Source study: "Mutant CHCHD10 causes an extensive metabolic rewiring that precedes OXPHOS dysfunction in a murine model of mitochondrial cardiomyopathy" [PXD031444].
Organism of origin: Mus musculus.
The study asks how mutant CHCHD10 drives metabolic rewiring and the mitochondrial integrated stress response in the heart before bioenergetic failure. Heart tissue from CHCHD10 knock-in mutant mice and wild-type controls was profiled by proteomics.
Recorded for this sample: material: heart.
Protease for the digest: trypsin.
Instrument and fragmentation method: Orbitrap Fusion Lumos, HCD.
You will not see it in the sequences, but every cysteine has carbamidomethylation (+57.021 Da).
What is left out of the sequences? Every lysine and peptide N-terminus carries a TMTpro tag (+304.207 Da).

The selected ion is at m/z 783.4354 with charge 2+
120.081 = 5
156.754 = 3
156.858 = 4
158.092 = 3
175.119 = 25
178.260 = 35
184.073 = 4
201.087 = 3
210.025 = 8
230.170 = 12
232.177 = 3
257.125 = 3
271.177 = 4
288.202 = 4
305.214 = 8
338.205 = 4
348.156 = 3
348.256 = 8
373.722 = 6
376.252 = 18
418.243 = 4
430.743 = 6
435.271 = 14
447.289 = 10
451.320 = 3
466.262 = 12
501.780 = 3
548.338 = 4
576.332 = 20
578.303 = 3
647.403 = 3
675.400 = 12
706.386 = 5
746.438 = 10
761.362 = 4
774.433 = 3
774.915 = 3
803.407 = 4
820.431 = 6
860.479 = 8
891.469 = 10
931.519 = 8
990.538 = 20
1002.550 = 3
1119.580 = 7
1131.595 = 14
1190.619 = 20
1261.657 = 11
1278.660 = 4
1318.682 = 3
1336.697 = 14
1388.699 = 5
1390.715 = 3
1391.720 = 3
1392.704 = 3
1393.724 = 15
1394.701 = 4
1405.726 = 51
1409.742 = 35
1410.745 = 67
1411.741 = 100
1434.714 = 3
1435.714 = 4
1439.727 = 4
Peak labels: y1 +R = 175.12, y2 +I = 288.20, y3 +F = 435.27, y6 +AAE = 706.39, y7 +N = 820.43, y8 +A = 891.47, y9 +V = 990.54, y10 +E = 1119.58, y11 +A = 1190.62, b1 +A = 376.25, b2 +A = 447.29, b3 +E = 576.33, b4 +V = 675.40, b5 +A = 746.44, b6 +N = 860.48, b7 +A = 931.52, b8 +A = 1002.55, b9 +E = 1131.60, b10 +F = 1278.66, y1-NH3 = 158.09, y2-NH3 = 271.18, y3-NH3 = 418.24, y7-NH3 = 803.41, a1 = 348.26, a3 = 548.34, a4 = 647.40, precursor-H2O^2+ = 774.43, precursor-NH3^2+ = 774.92, ANA internal = 257.13, AEF internal = 348.16, imm. F = 120.08, intact tag = 305.21
Sequence: AAEVANAAEFIR, 0.99
Modifications: only the fixed ones | Formula: C63[13C]7H113N17[15N]2O21 | Error: +1.8 ppm | Cleavages seen: 11 of 11 | Organism: Mus musculus